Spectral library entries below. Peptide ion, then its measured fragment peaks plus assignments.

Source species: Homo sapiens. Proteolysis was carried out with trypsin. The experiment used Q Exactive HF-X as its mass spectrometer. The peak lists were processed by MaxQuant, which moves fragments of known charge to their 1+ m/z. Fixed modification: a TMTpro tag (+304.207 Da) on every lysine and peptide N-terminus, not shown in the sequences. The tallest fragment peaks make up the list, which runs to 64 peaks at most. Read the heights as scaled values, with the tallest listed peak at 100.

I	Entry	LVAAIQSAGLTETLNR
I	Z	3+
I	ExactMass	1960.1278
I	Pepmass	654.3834
110.072	4%,
120.081	3%,
143.118	2%,
157.134	3%,
158.092	2% [y1-NH3],
159.076	2% [int. SA],
171.076	2%,
175.119	11% [y1],
181.061	3%,
187.144	2% [int. LT-CO],
198.088	10% [int. QS-H2O],
213.087	2% [int. TE-H2O],
215.139	2% [int. LT],
216.098	5% [int. QS],
224.103	2%,
230.170	2%,
231.098	2% [int. TE],
242.150	4% [int. IQ],
255.109	2%,
269.125	3%,
272.135	5% [y2-NH3],
289.162	5% [y2],
294.706	3%,
305.214	4% [intact tag],
311.172	4%,
314.135	2% [int. TET-H2O],
323.225	2%,
327.130	2%,
330.224	6%,
332.146	2% [int. TET],
390.304	5% [a1],
402.246	3% [y3],
418.299	16% [b1],
451.321	2%,
484.286	2%,
486.267	2% [y4-NH3],
503.294	14% [y4],
517.367	20% [b2],
560.410	2% [a3],
586.307	2% [y11-H2O(2+)],
587.404	1%,
588.405	55% [b3],
631.446	4% [a4],
632.336	11% [y5],
658.438	3%,
659.442	100% [b4],
689.358	2%,
715.374	2% [y6-H2O],
733.384	24% [y6],
744.530	3% [a5],
772.526	31% [b5],
846.468	8% [y7],
885.478	2% [y8-H2O],
900.584	3% [b6],
903.490	36% [y8],
969.605	5% [b7-H2O],
974.527	14% [y9],
987.615	3% [b7],
1043.548	2% [y10-H2O],
1061.559	30% [y10],
1154.579	2%,
1171.605	2% [y11-H2O],
1172.592	5% [y11-NH3],
1189.618	7% [y11]
Confidence: 0.99

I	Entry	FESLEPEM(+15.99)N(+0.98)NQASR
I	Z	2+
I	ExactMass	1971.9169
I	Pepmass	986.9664
138.055	5%,
158.092	3% [y1-NH3],
175.119	18% [y1],
230.170	13%,
232.177	3%,
233.180	3%,
245.124	4% [y2-NH3],
305.214	10% [intact tag],
316.163	3% [y3-NH3],
323.224	3%,
333.189	3% [y3],
376.251	4%,
387.198	3%,
424.288	9% [a1],
443.237	3% [y4-H2O],
444.221	4% [y4-NH3],
451.320	8%,
452.283	18% [b1],
461.247	26% [y4],
477.300	4%,
501.241	3%,
515.257	8%,
522.357	5%,
553.331	4% [a2],
558.264	10% [y5-NH3],
575.290	100% [y5],
581.326	15% [b2],
601.269	2%,
644.310	6%,
668.359	15% [b3],
672.307	6% [y6-H2O],
673.288	3% [y6-NH3],
690.317	13% [y6],
753.448	6% [a4],
763.432	4% [b4-H2O],
773.354	10% [y7-CH4SO],
781.442	17% [b4],
882.490	6% [a5],
910.485	48% [b5],
945.961	4%,
955.071	3%,
982.420	3%,
999.449	36% [y9-CH4SO],
1063.447	8% [y9],
1128.491	5% [y10-CH4SO],
1136.582	6% [b7],
1241.573	4% [y11-CH4SO],
1328.610	11% [y12-CH4SO],
1334.645	6% [b9-CH4SO],
1457.648	7% [y13-CH4SO],
1604.716	4%,
1679.761	3%,
1730.769	6%,
1733.778	6%,
1736.791	5%,
1747.790	30%,
1752.806	48%,
1793.903	5%,
1811.818	3%,
1816.828	6%,
1822.884	5%,
1837.889	3%,
1908.926	66%,
1957.900	3%
Confidence: 0.95